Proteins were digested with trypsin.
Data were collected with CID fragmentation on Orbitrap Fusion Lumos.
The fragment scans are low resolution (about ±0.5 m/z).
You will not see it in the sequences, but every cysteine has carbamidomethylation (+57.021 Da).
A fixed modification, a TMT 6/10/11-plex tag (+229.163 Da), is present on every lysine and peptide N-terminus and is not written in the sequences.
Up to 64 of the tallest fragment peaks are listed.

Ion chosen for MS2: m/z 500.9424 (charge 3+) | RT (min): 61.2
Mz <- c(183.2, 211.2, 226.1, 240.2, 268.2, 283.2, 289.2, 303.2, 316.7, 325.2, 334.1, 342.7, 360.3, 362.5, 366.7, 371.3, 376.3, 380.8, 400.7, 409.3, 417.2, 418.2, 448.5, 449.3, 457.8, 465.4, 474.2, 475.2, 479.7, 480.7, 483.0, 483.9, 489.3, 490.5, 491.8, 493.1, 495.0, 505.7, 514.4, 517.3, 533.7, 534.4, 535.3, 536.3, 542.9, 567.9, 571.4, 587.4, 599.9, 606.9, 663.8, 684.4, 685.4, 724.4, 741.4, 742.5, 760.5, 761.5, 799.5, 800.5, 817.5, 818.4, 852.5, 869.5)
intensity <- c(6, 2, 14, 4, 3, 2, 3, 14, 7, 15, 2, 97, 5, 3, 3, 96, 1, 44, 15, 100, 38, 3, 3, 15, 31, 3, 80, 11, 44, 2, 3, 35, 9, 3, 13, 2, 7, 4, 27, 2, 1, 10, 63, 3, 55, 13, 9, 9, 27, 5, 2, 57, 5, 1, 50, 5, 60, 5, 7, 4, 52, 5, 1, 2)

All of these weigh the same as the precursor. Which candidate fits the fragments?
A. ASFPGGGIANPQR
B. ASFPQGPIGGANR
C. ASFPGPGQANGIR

Best fit: B
Count of matched b and y ions: 6 for A, 14 for B and 3 for C.

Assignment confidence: almost certain
Annotation:
b6++: 409.3
y7++: 342.7
y8++: 371.3
y5: 474.2
b3: 535.3
b5: 760.5
y7: 684.4
b9++: 542.9
b6: 817.5
y8: 741.4
y4: 417.2
y10++: 483.9
b7++: 457.8
b8++: 514.4
y5 iso1: 475.2
b10++: 571.4
y6: 587.4
b6-H2O: 799.5
b6 iso1: 818.4
y7 iso1: 685.4
b5 iso1: 761.5
b11++: 606.9
y4 iso1: 418.2
b3 iso1: 536.3
y2: 289.2
b3-H2O: 517.3
y9: 869.5